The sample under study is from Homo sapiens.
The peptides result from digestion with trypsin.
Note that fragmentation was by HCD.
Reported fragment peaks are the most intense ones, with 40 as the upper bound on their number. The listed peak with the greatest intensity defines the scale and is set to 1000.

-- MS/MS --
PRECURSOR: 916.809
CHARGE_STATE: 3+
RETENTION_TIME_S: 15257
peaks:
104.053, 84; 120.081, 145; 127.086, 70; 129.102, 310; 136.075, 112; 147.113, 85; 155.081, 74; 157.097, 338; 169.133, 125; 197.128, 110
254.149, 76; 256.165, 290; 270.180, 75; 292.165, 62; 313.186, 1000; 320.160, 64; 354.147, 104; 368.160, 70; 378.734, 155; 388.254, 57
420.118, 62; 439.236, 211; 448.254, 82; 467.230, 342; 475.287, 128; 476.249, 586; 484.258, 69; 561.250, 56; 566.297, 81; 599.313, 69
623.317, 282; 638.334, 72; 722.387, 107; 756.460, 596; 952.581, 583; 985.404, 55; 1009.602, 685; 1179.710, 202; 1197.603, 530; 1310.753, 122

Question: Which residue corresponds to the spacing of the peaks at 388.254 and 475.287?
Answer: The difference is 87.033, which corresponds to serine (S), residue mass 87.032.

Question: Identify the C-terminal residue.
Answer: Lysine, i.e. K.

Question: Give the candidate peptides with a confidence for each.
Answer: [Carbamyl]-IVGYFVSGC[Carbamidomethyl]DPSIMGIGPVPAISGALK
Certainty: confident

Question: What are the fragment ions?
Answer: y1 (147.11); y4 (388.25); y5 (475.29); y8 (756.46); y8++ (378.73); y10 (952.58); y11 (1009.60); y13 (1179.71); y14 (1310.75); b1 (157.10); b2 (256.17); b3 (313.19); b4 (476.25); b5 (623.32); b6 (722.39); a1 (129.10); a4 (448.25); internal GP-CO (127.09); internal GP (155.08); internal PV-CO (169.13); internal PV (197.13); internal GPV (254.15); internal VGY (320.16); internal GYF (368.16); internal SGC[Carbamidomethyl]D (420.12); internal VGYF (467.23); imm M (104.05); imm F (120.08); imm Y (136.08)

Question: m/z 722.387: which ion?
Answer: The signal at m/z 722.387 is annotated b6: the first 6 residues (IVGYFV), charge 1+.

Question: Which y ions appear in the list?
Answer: y1, y4, y5, y8, y10, y11, y13 and y14.

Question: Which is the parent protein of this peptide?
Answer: 3-ketoacyl-CoA thiolase, mitochondrial (ACAA2, P42765), residues 279 to 305.

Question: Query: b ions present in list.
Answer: b1, b2, b3, b4, b5 and b6.